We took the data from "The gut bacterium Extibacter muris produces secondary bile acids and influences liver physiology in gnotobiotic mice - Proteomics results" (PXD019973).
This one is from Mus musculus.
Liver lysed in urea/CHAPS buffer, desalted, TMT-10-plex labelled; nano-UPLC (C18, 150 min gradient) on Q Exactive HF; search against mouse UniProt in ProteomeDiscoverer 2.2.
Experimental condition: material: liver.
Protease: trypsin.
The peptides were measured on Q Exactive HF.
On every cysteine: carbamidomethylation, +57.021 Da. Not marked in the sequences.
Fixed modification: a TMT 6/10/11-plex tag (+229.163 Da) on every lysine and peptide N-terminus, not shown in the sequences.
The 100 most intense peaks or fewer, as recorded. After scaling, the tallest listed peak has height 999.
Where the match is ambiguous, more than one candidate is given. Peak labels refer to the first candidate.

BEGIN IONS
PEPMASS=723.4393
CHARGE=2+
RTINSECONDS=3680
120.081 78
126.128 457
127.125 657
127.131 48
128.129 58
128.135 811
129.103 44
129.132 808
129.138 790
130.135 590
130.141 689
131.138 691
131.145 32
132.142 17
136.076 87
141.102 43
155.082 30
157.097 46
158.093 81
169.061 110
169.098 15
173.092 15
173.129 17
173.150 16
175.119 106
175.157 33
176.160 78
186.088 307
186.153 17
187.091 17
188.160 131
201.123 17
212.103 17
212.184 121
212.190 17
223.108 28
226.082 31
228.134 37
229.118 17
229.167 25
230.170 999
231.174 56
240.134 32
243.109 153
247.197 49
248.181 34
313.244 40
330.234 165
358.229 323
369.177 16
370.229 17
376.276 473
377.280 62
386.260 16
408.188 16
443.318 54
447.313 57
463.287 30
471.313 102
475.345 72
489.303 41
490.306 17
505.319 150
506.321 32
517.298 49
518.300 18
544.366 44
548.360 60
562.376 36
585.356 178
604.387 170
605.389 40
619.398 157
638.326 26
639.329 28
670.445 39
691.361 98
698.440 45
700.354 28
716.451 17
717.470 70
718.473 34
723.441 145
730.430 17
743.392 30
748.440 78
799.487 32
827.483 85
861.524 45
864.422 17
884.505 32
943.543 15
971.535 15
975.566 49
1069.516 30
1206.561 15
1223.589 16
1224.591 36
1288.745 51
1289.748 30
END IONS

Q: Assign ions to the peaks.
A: y1 = 376.276, y2 = 475.345, y3 = 562.376, y4 = 619.398, y5 = 748.440, y6 = 861.524, y7 = 975.566, b1 = 358.229, b2 = 471.313, b3 = 585.356, b4 = 698.440, b5 = 827.483, b6 = 884.505, b7 = 971.535, y3-H2O = 544.366, y5-H2O = 730.430, a1 = 330.234, a2 = 443.318, a4 = 670.445, a5 = 799.487, a7 = 943.543, p(2+) = 723.441, intact tag = 230.170, reporter = 126.128, reporter = 127.125, reporter = 127.131, reporter = 128.129, reporter = 128.135, reporter = 129.132, reporter = 129.138, reporter = 130.135, reporter = 130.141, reporter = 131.138, reporter = 131.145, reporter isotope = 132.142, intact tag isotope = 231.174, y1 isotope = 377.280

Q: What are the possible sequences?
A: QINLEGSVK [very high]

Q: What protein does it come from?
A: Caveolae-associated protein 2 (Cavin2, Q63918), residues 83 to 91.